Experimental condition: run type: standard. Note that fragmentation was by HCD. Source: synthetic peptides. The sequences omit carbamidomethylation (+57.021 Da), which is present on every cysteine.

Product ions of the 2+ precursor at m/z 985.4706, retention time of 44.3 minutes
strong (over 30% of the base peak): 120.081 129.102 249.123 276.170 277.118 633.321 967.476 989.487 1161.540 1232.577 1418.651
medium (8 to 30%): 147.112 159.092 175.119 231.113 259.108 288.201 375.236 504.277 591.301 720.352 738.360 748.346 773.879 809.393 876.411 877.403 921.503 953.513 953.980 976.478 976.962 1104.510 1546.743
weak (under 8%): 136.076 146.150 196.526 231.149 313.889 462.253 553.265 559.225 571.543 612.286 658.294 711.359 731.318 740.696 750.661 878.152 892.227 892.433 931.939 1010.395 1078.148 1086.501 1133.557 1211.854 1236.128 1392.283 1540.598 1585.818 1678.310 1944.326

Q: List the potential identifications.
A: EFFKWAGDLGADEESIR (99%)

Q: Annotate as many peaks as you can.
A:
120.081,immonium F
159.092,immonium W
175.119,y1
249.123,a2
259.108,b2-H2O
276.170,int FK
277.118,b2
288.201,y2
375.236,y3
504.277,y4
633.321,y5
720.352,b5-H2O
731.318,y6-NH3
738.360,b5
748.346,y6
773.879,y14++
809.393,b6
876.411,y8
976.962,parent-NH3++
989.487,y9
1086.501,y10-H2O
1104.510,y10
1133.557,b10-H2O
1161.540,y11
1232.577,y12
1418.651,y13
1546.743,y14